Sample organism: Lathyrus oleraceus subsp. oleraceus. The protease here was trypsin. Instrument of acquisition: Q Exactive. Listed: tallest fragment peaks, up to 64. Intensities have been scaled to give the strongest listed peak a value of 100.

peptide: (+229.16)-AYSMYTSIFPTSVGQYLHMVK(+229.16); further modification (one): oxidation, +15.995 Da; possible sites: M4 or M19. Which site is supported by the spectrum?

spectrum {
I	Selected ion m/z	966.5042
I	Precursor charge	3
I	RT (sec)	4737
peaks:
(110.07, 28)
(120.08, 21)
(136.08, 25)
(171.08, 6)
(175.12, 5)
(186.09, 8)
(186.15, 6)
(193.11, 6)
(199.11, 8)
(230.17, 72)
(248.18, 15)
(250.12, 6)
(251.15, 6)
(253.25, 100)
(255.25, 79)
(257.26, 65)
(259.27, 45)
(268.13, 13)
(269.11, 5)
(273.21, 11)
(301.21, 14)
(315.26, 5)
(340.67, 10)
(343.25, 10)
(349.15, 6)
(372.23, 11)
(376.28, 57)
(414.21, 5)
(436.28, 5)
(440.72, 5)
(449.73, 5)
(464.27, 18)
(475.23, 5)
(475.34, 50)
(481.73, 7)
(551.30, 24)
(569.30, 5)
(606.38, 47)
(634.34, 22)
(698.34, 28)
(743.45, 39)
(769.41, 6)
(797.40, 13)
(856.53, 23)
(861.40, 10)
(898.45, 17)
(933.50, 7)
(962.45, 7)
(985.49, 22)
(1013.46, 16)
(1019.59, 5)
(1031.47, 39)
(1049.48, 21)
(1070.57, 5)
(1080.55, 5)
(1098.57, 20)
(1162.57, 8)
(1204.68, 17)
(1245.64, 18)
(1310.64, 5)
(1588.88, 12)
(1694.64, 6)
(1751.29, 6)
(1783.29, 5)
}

The position is M4, as in (+229.16)-AYSM(+15.99)YTSIFPTSVGQYLHMVK(+229.16). Modification at M4 explains y3 at 606.38, b4 at 698.34 and y4 at 743.45; modification at M19 does not.

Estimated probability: 99%
Assigned peaks: 376.28 [y1]; 475.34 [y2]; 606.38 [y3]; 743.45 [y4]; 372.23 [y4++]; 856.53 [y5]; 1019.59 [y6]; 1204.68 [y8]; 1588.88 [y12]; 301.21 [b1]; 464.27 [b2]; 551.30 [b3]; 698.34 [b4]; 861.40 [b5]; 962.45 [b6]; 1049.48 [b7]; 1162.57 [b8]; 634.34 [b4-CH4SO]; 797.40 [b5-CH4SO]; 898.45 [b6-CH4SO]; 1031.47 [b7-H2O]; 1098.57 [b8-CH4SO]; 1245.64 [b9-CH4SO]; 273.21 [a1]; 436.28 [a2]; 186.09 [internal GQ]; 199.11 [internal PT]; 251.15 [internal LH]; 269.11 [internal HM]; 349.15 [internal GQY]; 414.21 [internal YLH]; 110.07 [H immonium]; 120.08 [F immonium]; 136.08 [Y immonium]; 230.17 [intact tag]